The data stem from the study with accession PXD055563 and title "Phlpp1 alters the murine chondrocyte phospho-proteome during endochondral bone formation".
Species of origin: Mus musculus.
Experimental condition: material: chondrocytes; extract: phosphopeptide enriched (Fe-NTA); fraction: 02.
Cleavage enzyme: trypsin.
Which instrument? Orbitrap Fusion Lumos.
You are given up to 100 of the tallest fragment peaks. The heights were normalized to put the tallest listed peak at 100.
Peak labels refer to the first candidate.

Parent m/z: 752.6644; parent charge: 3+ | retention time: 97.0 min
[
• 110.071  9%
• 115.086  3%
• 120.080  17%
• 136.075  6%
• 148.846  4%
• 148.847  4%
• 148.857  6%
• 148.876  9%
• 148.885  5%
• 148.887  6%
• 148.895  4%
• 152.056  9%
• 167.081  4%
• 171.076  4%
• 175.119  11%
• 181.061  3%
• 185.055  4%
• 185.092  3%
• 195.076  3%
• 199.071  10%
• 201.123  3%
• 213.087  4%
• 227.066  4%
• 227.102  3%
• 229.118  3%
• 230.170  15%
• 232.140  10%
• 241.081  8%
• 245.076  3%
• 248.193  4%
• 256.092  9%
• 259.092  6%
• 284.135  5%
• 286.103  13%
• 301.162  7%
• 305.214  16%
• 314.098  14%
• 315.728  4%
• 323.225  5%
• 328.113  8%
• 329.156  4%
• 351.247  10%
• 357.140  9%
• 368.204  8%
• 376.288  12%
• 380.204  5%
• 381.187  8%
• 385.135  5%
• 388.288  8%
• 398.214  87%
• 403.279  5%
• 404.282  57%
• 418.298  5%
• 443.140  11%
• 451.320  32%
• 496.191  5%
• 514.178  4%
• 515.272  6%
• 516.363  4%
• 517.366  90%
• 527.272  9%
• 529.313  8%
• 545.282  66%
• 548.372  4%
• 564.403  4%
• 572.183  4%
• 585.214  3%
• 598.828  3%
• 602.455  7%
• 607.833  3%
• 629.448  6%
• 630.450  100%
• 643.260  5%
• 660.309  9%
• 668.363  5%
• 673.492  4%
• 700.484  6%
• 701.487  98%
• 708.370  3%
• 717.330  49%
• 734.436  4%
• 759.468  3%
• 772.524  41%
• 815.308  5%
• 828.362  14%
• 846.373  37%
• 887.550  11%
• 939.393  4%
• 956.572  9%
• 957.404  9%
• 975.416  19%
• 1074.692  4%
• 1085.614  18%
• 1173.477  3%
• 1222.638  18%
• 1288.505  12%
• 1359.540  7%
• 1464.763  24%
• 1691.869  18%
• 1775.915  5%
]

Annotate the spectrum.
120.08: Imm-F; 175.12: y1+; 232.14: y2+; 241.08: internal EE-H2O; 259.09: internal EE; 301.16: y3-H3PO4+; 305.21: intact tag; 376.29: a1+; 398.21: y4-H3PO4+; 404.28: b1+; 496.19: y4+; 517.37: b2+; 545.28: y5-H3PO4+; 602.46: a3+; 630.45: b3+; 643.26: y5+; 660.31: y6-H3PO4+; 673.49: a4+; 701.49: b4+; 717.33: y7-H3PO4+; 772.52: b5+; 815.31: y7+; 846.37: y8-H3PO4+; 887.55: b6+; 956.57: b7-H3PO4+; 975.42: y9-H3PO4+; 1085.61: b8-H3PO4+

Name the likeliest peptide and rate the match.
[+304.2071]-VLLAADS[+79.9663]EEEGDFPS[+79.9663]GR [99%]